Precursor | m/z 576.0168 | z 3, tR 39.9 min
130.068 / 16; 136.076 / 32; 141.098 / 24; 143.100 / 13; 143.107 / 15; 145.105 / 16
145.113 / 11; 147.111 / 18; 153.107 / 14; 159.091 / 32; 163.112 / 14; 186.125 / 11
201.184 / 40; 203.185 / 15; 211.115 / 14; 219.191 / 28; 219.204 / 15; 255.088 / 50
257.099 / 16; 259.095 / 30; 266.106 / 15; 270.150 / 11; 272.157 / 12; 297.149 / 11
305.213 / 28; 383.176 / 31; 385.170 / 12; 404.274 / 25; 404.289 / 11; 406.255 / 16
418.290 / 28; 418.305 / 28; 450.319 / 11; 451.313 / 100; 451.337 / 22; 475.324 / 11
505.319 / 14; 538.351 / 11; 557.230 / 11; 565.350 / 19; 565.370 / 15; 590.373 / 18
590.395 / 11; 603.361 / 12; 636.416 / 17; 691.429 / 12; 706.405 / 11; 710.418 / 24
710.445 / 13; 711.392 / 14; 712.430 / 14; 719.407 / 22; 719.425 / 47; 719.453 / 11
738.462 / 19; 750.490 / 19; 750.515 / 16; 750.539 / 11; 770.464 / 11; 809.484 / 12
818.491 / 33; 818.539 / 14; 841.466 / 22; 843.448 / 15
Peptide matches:
1. (itraq8)-TLAEVVATWK(itraq8)	0.99
Modifications: an iTRAQ 8-plex tag on the N-terminus and an iTRAQ 8-plex tag on K10; Theoretical neutral mass: 1725.0286 Da; Error: -0.0 ppm; Explained intensity: 25%; Cleavages seen: 6 of 9; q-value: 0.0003; Precursor neutral mass: 1725.029 Da
Annotation:
130.068 / 16 none; 136.076 / 32 none; 141.098 / 24 none; 143.100 / 13 none; 143.107 / 15 none; 145.105 / 16 none
145.113 / 11 none; 147.111 / 18 none; 153.107 / 14 none; 159.091 / 32 W immonium; 163.112 / 14 none; 186.125 / 11 none
201.184 / 40 none; 203.185 / 15 none; 211.115 / 14 none; 219.191 / 28 none; 219.204 / 15 none; 255.088 / 50 none
257.099 / 16 none; 259.095 / 30 none; 266.106 / 15 none; 270.150 / 11 none; 272.157 / 12 internal VAT; 297.149 / 11 none
305.213 / 28 intact tag; 383.176 / 31 none; 385.170 / 12 none; 404.274 / 25 none; 404.289 / 11 none; 406.255 / 16 b1+
418.290 / 28 none; 418.305 / 28 none; 450.319 / 11 none; 451.313 / 100 y1+; 451.337 / 22 none; 475.324 / 11 none
505.319 / 14 none; 538.351 / 11 none; 557.230 / 11 none; 565.350 / 19 none; 565.370 / 15 none; 590.373 / 18 b3+
590.395 / 11 none; 603.361 / 12 none; 636.416 / 17 none; 691.429 / 12 a4+; 706.405 / 11 none; 710.418 / 24 none
710.445 / 13 none; 711.392 / 14 none; 712.430 / 14 none; 719.407 / 22 none; 719.425 / 47 b4+; 719.453 / 11 none
738.462 / 19 none; 750.490 / 19 none; 750.515 / 16 none; 750.539 / 11 none; 770.464 / 11 none; 809.484 / 12 y4+
818.491 / 33 b5+; 818.539 / 14 none; 841.466 / 22 none; 843.448 / 15 none

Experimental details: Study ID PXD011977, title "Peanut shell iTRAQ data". Biological source: Arachis hypogaea. Digestion was done with trypsin. Instrument of acquisition: TripleTOF 5600.